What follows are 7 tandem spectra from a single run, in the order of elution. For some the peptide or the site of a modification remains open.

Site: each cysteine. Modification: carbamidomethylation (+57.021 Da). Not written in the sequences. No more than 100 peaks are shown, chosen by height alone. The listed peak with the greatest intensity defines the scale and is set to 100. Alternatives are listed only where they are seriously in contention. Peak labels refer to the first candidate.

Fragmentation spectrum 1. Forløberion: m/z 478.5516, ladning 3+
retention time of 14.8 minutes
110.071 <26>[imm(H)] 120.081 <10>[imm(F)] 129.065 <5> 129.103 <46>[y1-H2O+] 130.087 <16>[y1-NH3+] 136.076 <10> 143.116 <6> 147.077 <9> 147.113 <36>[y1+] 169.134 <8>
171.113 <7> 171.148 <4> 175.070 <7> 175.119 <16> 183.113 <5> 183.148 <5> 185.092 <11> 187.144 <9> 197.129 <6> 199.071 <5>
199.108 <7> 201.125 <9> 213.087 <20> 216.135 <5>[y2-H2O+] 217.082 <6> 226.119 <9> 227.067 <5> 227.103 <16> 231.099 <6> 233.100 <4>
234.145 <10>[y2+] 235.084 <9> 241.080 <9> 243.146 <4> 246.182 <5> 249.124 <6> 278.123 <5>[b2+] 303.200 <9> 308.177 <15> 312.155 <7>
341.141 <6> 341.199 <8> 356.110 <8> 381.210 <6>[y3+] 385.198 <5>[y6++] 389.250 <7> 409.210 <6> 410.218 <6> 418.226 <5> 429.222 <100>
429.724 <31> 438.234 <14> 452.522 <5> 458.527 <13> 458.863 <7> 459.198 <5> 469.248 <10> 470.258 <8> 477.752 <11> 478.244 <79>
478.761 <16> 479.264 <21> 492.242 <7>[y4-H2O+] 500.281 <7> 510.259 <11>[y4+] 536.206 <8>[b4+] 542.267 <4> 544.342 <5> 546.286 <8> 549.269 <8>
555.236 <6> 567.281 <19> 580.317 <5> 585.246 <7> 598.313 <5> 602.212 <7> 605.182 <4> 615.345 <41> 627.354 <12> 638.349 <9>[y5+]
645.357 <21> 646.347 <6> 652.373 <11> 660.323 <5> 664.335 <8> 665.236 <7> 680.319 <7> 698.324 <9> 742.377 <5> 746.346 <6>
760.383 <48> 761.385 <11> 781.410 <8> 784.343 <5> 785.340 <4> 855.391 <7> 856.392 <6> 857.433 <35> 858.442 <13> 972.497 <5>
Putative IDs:
- [Delta:H(2)C(2)]-NHEEEMKEFSK (moderate)

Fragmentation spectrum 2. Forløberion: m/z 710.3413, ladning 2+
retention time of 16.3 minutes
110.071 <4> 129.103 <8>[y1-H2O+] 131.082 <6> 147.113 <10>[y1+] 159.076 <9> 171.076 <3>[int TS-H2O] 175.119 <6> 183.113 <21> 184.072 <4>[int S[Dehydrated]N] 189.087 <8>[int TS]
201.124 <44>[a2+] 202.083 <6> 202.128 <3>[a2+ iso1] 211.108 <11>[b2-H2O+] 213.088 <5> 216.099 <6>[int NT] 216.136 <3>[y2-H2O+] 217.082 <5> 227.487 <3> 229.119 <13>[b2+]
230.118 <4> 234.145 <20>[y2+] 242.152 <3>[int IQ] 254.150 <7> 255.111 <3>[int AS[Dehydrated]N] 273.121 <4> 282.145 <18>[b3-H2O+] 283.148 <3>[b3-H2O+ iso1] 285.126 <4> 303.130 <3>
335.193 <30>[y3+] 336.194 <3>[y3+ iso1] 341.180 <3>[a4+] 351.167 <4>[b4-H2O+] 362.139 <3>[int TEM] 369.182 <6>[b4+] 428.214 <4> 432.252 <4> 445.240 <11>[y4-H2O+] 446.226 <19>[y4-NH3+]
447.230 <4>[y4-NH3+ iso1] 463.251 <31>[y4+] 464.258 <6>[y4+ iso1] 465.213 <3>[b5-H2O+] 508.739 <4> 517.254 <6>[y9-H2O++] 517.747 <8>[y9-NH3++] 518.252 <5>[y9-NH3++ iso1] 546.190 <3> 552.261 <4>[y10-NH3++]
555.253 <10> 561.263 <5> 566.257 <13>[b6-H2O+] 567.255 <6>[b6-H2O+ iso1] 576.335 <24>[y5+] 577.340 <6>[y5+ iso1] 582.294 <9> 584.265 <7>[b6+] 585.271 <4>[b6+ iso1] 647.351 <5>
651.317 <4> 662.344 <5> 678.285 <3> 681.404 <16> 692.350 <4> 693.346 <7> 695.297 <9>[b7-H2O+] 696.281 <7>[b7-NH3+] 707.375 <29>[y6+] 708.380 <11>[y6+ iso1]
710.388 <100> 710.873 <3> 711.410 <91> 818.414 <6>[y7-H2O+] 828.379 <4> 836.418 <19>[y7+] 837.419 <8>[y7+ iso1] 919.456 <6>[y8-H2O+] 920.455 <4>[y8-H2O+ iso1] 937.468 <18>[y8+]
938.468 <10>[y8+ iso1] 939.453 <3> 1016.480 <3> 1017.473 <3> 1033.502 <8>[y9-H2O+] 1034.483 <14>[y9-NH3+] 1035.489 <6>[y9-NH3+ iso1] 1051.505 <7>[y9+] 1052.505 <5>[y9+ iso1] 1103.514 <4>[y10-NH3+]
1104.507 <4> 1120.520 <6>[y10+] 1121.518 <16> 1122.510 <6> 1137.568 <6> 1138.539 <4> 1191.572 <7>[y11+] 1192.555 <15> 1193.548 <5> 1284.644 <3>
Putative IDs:
- EVAS[Dehydrated]NTEMIQTSK (moderate)

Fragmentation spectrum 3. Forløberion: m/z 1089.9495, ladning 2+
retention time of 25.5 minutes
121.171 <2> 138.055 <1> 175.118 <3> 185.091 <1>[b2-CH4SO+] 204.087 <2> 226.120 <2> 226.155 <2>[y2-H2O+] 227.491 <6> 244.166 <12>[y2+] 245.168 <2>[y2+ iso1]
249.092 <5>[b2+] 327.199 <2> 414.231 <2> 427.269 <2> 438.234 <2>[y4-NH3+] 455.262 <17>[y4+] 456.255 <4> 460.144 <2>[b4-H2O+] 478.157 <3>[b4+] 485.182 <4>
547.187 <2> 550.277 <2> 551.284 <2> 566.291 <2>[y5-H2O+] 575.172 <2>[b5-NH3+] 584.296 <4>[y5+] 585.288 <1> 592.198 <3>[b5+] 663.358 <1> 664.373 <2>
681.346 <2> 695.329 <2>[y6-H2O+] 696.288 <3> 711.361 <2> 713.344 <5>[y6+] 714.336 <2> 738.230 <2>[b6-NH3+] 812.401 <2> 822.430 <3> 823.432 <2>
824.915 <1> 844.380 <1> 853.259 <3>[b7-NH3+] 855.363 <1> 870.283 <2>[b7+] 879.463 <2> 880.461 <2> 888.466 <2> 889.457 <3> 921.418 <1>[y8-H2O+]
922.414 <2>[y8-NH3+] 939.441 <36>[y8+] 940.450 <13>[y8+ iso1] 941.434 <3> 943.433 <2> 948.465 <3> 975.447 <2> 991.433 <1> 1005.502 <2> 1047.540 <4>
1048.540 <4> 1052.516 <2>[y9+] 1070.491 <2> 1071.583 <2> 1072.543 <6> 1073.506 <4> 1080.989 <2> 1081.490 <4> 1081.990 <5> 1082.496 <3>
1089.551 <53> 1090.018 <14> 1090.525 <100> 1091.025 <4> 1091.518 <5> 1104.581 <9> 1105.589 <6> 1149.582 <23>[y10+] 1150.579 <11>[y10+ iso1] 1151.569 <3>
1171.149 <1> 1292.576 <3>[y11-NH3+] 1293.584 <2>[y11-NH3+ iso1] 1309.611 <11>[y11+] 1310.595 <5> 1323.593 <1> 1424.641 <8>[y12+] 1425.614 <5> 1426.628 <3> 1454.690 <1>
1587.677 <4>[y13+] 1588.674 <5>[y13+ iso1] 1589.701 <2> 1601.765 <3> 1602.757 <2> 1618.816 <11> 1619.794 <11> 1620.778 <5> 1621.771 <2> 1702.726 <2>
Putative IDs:
- M[Oxidation]TN[Deamidated]NNYDCPLPEEEPNPK (weak)
- M[Oxidation]TNN[Deamidated]NYDCPLPEEEPNPK (very weak)
- M[Oxidation]TNNN[Deamidated]YDCPLPEEEPNPK (very weak)
From protein: Plakophilin-1 (PKP1, Q28161)

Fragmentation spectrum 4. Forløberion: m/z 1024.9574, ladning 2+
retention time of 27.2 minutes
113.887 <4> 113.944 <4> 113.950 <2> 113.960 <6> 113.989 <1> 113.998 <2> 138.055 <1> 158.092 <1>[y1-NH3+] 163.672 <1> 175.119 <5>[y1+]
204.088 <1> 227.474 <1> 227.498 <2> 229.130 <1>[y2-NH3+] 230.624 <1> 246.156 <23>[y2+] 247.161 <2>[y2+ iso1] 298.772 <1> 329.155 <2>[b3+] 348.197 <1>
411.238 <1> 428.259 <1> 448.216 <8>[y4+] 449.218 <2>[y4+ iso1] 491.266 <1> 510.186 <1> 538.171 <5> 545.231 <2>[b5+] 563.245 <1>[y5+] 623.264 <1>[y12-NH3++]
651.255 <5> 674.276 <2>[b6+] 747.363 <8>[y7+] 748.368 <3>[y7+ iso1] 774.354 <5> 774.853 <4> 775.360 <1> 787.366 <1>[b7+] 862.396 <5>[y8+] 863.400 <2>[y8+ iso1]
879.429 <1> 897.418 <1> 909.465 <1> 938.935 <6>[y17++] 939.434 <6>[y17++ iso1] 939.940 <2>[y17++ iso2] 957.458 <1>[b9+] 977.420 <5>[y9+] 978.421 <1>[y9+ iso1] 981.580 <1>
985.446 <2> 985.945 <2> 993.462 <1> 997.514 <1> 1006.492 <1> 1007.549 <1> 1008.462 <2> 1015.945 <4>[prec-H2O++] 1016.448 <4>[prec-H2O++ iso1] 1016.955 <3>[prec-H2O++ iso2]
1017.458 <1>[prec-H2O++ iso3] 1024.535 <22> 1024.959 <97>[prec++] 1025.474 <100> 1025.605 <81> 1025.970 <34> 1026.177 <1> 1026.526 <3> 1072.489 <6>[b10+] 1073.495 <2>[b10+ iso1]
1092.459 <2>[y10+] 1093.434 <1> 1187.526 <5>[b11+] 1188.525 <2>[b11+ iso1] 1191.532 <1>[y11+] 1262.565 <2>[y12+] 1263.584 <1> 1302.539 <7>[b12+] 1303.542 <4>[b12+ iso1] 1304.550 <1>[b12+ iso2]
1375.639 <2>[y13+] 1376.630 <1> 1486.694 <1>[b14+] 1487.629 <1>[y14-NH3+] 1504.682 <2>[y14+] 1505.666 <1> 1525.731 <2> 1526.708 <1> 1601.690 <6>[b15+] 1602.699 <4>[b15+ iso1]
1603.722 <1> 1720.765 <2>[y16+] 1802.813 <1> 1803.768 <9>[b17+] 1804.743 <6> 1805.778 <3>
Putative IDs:
- GDRSEELAVN[Deamidated]DDLADSDAR (very strong)
Elemental formula: C80H129N25O38 | Calculated monoisotopic mass: 2047.8930 Da | Precursor mass error: +3.5 ppm | Bonds covered: 14 of 18

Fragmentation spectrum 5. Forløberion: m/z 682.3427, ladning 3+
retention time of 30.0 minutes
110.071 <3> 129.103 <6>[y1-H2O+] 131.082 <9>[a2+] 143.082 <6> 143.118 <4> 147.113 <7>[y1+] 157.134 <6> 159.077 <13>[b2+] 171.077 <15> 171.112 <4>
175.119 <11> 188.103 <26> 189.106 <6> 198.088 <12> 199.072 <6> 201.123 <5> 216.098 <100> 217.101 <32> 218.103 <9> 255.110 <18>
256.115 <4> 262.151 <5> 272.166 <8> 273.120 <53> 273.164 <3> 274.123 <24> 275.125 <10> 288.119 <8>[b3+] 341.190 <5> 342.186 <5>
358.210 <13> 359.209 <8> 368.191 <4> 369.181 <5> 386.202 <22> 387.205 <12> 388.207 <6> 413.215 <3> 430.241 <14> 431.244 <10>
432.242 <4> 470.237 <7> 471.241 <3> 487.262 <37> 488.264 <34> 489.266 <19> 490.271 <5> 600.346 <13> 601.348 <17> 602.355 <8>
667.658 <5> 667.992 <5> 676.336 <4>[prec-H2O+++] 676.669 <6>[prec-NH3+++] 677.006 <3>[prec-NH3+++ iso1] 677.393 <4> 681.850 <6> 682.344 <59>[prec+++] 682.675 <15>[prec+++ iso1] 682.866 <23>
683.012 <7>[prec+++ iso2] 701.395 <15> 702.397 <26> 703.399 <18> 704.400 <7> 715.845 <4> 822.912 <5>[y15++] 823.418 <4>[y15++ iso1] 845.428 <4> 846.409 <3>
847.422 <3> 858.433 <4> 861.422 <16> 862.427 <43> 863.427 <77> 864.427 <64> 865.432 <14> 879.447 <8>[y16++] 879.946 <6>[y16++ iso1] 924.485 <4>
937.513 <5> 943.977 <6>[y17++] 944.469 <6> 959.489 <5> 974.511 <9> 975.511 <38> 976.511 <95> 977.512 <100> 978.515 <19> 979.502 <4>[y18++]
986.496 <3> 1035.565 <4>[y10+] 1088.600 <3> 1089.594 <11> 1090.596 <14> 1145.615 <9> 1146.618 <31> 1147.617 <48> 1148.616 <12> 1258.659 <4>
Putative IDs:
- SAELNKEVTSSTALIQTSK plus a calcium ion in place of two protons (+37.947 Da), site not determined (weak)

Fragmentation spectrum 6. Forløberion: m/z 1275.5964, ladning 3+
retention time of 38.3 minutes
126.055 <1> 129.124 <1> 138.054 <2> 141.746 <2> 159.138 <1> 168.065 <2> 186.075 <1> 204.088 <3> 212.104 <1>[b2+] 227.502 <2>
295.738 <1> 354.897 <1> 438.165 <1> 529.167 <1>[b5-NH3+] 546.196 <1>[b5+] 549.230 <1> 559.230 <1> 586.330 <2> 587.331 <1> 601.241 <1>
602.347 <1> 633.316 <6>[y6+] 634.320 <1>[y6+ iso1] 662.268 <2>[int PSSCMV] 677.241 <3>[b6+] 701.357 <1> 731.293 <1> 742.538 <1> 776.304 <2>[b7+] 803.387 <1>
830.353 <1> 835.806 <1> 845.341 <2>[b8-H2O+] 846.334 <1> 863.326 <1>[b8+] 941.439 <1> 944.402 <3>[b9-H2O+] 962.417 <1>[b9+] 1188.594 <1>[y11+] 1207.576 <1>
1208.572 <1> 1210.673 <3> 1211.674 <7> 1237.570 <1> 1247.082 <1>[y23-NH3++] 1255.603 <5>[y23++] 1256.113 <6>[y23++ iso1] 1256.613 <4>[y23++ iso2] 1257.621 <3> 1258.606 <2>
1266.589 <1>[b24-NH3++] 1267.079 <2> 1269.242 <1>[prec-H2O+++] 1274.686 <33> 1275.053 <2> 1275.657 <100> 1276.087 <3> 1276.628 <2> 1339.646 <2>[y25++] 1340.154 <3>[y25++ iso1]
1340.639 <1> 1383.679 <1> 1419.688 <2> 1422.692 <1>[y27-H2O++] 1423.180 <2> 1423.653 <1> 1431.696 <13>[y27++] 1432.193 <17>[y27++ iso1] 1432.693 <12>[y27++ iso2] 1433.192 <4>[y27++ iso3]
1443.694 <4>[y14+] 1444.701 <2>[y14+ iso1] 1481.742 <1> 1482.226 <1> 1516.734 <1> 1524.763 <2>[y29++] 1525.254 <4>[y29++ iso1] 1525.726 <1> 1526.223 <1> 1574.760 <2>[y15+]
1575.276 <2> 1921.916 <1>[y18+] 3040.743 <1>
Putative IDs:
- NPSSCMVSVPSPAPPEQHPIHMPASPSELEPNSTSK with an M+1 precursor (strong)
Elemental formula: C162H255N45O56S3 | Calculated monoisotopic mass: 3822.7651 Da | Bonds covered: 13 of 35 | From protein: Zinc finger protein 185 with LIM domain (ZNF185, A0A3Q1MPD6)

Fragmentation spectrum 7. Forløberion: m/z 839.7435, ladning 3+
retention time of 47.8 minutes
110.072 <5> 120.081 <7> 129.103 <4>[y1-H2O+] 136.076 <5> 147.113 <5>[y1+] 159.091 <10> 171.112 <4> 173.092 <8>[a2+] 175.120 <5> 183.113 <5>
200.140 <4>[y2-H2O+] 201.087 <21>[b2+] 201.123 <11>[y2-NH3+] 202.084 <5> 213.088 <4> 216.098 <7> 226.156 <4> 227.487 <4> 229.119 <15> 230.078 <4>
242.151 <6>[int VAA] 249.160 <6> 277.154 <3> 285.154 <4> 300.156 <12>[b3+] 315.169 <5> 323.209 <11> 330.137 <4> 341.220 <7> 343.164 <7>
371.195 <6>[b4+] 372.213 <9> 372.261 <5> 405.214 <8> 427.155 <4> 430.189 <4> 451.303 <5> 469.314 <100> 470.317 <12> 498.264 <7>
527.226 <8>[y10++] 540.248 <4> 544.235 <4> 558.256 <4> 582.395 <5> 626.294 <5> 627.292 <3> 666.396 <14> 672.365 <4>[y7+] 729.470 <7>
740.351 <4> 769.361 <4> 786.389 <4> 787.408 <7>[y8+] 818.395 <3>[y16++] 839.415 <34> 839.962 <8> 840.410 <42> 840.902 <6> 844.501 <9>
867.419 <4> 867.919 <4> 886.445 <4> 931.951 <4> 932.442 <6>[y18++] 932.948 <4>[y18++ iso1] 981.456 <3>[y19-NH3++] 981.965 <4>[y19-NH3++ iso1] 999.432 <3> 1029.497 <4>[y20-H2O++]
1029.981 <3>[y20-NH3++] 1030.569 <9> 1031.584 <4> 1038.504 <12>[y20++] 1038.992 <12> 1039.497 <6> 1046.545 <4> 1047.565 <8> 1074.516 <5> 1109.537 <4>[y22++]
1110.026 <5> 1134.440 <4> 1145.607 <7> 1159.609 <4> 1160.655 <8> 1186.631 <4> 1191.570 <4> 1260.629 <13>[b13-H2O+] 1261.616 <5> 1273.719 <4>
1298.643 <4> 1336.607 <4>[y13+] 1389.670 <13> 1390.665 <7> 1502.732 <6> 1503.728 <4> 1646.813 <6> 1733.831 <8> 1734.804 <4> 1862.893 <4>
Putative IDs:
- AEVAAPDVEVSLPSVEVDTQAPGAK plus a calcium ion in place of two protons (+37.947 Da), site not determined (strong)
From protein: AHNAK nucleoprotein 2 (AHNAK2, A0A3Q1MK97)

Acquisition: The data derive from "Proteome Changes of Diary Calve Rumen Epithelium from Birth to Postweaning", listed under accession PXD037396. The sample was obtained from Bos taurus. Experimental condition: strain: Holstein; material: rumen epithelium. The digest was prepared with trypsin. How were the spectra acquired? On Q Exactive HF, using HCD.